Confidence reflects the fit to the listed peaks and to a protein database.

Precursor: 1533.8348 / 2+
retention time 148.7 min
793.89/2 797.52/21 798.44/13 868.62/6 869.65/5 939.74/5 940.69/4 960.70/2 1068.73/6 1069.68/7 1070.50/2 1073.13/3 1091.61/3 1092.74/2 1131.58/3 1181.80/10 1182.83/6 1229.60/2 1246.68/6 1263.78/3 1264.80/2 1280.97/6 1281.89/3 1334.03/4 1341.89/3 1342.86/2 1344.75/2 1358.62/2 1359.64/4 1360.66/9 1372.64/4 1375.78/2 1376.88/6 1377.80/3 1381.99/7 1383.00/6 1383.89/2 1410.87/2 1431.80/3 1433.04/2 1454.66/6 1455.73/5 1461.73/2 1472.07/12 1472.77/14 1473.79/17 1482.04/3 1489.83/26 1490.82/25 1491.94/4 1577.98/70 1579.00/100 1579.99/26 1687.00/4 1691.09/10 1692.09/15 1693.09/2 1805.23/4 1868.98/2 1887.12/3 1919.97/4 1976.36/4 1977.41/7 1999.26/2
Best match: IGMTQVFAENGDLIPVTVIEAAPNVVLQK, highly likely
Modifications: none; Theoretical neutral mass: 3065.6471 Da; Error: +2.6 ppm; Bond coverage: 10 of 28; Source protein: Large ribosomal subunit protein uL3 (rplC, P42920); Location: 10-38; Taxon: Bacillus subtilis
Assignments: 797.52 = y7 | 798.44 = y7 iso1 | 868.62 = y8 | 939.74 = y9 | 940.69 = y9 iso1 | 1068.73 = y10 | 1091.61 = b10 | 1092.74 = b10 iso1 | 1131.58 = b11-17 | 1181.80 = y11 | 1182.83 = y11 iso1 | 1246.68 = b12-17 | 1280.97 = y12 | 1281.89 = y12 iso1 | 1359.64 = b13-17 | 1376.88 = b13 | 1377.80 = b13 iso1 | 1381.99 = y13 | 1383.00 = y13 iso1 | 1472.77 = b14-17 | 1489.83 = b14 | 1490.82 = b14 iso1 | 1577.98 = y15 | 1691.09 = y16 | 1868.98 = b18-17 | 1976.36 = y19 | 1999.26 = b19

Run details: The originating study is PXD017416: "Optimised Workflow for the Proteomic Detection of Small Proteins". Sample source (organism): Bacillus subtilis subsp. subtilis str. 168. The sample: strain: 168 trp+; material: cells; extract: trypsin digest; method: LTQ Orbitrap Elite, CID. The proteins underwent trypsin digestion. Precursors were fragmented using CID. Fragment tolerance: 0.5 m/z.